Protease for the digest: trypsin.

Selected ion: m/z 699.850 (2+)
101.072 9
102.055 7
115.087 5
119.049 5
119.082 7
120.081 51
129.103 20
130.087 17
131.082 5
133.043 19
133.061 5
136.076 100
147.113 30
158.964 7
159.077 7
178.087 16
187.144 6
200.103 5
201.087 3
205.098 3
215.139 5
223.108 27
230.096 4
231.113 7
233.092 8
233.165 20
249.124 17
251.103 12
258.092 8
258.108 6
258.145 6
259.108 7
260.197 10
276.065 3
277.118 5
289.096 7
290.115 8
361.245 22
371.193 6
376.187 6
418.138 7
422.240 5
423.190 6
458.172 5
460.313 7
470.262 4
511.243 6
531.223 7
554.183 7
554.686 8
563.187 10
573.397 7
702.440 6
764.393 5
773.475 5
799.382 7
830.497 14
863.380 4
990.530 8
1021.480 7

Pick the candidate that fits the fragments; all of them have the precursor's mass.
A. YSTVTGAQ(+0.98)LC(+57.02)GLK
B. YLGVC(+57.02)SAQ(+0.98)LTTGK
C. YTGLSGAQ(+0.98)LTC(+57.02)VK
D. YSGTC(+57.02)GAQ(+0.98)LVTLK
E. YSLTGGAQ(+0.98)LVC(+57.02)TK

D, peptide YSGTC(+57.02)GAQ(+0.98)LVTLK.

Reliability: 99%
Identified fragments: 147.11 y1, 260.20 y2, 361.25 y3, 460.31 y4, 573.40 y5, 702.44 y6, 773.48 y7, 830.50 y8, 990.53 y9, 251.10 b2, 129.10 y1-H2O, 130.09 y1-NH3, 233.09 b2-H2O, 290.12 b3-H2O, 223.11 a2, 131.08 internal GT-CO, 159.08 internal GT, 187.14 internal TL-CO, 201.09 internal AQ(+0.98), 215.14 internal TL, 258.11 internal GAQ(+0.98), 289.10 internal C(+57.02)GA, 371.19 internal GAQ(+0.98)L, 418.14 internal C(+57.02)GAQ(+0.98), 133.04 immonium C(cam), 136.08 immonium Y